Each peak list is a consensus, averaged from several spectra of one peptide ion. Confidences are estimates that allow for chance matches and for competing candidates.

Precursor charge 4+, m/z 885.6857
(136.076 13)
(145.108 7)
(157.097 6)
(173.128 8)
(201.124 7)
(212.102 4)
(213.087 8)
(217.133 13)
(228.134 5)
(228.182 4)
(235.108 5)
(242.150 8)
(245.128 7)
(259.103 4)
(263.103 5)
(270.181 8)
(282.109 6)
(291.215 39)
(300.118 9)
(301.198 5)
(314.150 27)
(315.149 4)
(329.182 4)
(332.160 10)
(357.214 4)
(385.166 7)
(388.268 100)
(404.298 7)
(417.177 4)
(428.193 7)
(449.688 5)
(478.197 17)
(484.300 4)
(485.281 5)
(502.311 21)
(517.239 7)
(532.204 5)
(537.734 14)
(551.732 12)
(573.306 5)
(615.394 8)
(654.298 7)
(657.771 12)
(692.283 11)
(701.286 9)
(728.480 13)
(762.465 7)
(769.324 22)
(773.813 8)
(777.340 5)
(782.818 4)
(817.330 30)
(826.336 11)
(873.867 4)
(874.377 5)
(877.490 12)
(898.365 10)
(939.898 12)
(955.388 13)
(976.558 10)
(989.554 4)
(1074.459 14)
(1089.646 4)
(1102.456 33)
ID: [+144.1021]-ENEHDEGFPDSYSINPFSIQIVDFINPK[+144.1021]
Est. probability: 99%
Modified residues: an iTRAQ 4-plex tag on the N-terminus and an iTRAQ 4-plex tag on K28
Chemical formula: C155[13C]6H235N37[15N]2O51
Residues whose order the peaks leave open: E1-E3, P9-D10, I14-N15, P16-Q20
Peak assignments: y1 (291.215), y2 (388.268), y3 (502.311), y4 (615.394), y5 (762.465), y6 (877.490), y7 (976.558), y8 (1089.646), b3 (517.239), b4 (654.298), b5 (769.324), b5++ (385.166), b6 (898.365), b6++ (449.688), b7 (955.388), b7++ (478.197), b8 (1102.456), b8++ (551.732), b10++ (657.771), b11++ (701.286), b12++ (782.818), b13++ (826.336), b15++ (939.898), y3-H2O (484.300), y3-NH3 (485.281), b11-H2O++ (692.283), b12-H2O++ (773.813), b13-H2O++ (817.330), b14-H2O++ (873.867), a8 (1074.459), internal SI-CO (173.128), internal SI (201.124), internal NP (212.102), internal PD (213.087), internal FP-CO (217.133), internal IN (228.134), internal FS (235.108), internal IQ (242.150), internal FP (245.128), internal DF (263.103), internal PDS-H2O (282.109), internal PDS (300.118), internal PFS-H2O (314.150), internal SIQ (329.182), internal PFS (332.160), internal GFPD (417.177), internal PFSIQ (573.306), Y immonium (136.076), whole tag (145.108), internal PFS-H2O isotope (315.149), b14-H2O++ isotope (874.377)

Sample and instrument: Source species: Plasmodium falciparum. Fragmentation used: HCD.